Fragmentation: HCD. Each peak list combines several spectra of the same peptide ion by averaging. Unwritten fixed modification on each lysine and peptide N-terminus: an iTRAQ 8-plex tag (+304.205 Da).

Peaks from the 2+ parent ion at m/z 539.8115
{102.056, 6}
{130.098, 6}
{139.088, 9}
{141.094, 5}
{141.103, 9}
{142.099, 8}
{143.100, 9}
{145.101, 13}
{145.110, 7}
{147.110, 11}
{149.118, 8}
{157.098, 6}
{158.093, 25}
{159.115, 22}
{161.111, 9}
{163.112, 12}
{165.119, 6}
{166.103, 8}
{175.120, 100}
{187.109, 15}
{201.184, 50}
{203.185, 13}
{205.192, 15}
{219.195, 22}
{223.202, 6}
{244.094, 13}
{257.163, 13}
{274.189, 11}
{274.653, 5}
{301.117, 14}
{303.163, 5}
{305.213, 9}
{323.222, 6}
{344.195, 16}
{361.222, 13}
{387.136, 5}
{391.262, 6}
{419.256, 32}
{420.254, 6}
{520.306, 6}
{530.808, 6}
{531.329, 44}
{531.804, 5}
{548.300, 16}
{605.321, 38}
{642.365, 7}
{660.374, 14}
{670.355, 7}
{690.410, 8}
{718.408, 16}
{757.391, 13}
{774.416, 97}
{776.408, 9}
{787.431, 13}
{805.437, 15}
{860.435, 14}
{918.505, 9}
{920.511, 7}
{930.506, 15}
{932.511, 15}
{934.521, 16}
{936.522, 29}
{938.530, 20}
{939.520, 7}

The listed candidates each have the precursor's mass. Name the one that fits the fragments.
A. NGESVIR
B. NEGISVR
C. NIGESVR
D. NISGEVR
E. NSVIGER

B, namely NEGISVR.

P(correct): 0.99
Peak assignments:
175.12,y1
531.33,y5
605.32,b3
419.26,b1
158.09,y1-NH3
344.20,y3-NH3
718.41,b4
548.30,b2
805.44,b5
660.37,y6
787.43,b5-H2O
361.22,y3
257.16,y2-NH3
274.19,y2
305.21,cleaved tag
690.41,a4
642.37,y6-H2O
530.81,p-H2O²⁺
520.31,a2
420.25,b1+i
102.06,E immonium
391.26,a1